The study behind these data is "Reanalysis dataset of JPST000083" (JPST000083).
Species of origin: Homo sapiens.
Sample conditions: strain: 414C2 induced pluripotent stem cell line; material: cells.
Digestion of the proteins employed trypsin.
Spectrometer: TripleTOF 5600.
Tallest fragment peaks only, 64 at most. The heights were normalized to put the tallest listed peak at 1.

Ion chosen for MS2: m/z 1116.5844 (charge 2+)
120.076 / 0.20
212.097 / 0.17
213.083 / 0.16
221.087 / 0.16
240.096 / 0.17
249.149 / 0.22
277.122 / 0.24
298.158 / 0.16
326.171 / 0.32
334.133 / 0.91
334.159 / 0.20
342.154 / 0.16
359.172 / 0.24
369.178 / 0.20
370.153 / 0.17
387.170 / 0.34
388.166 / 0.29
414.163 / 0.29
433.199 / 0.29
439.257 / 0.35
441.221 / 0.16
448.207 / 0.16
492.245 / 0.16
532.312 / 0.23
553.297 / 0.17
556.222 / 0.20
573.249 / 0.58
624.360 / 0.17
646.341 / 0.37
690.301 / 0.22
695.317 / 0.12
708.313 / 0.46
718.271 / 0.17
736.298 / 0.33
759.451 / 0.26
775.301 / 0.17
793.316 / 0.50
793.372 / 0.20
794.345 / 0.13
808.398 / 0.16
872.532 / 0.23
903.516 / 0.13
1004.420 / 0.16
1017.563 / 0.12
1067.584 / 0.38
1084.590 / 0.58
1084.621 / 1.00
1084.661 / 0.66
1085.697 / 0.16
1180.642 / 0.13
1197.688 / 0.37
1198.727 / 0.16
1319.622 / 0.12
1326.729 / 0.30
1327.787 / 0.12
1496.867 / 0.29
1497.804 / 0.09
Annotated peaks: 532.312 [y5]; 646.341 [y6]; 759.451 [y7]; 872.532 [y8]; 1084.590 [y10]; 1197.688 [y11]; 1326.729 [y12]; 240.096 [b2]; 387.170 [b3]; 736.298 [b6]; 793.316 [b7]; 1067.584 [y10-17]; 1180.642 [y11-17]; 718.271 [b6-18]; 775.301 [b7-18]; 359.172 [a3]; 326.171 [internal IPD]; 439.257 [internal IPDI]; 553.297 [internal PDILN]
Possible identities:
1. (pyro)-QQFEGYGLEIPDILNASNLK	99%
Modified residues: cyclisation to pyroglutamate on the N-terminus; Chemical formula: C101H154N24O33; Intensity explained: 37%; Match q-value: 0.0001; Protein match: Translation machinery-associated protein 16 (TMA16, Q96EY4); Taxon: Homo sapiens; Observed mass: 2231.154 Da; Stretches of unproven order: Q1-Q2, E4-Y6, P11-D12, A16-K20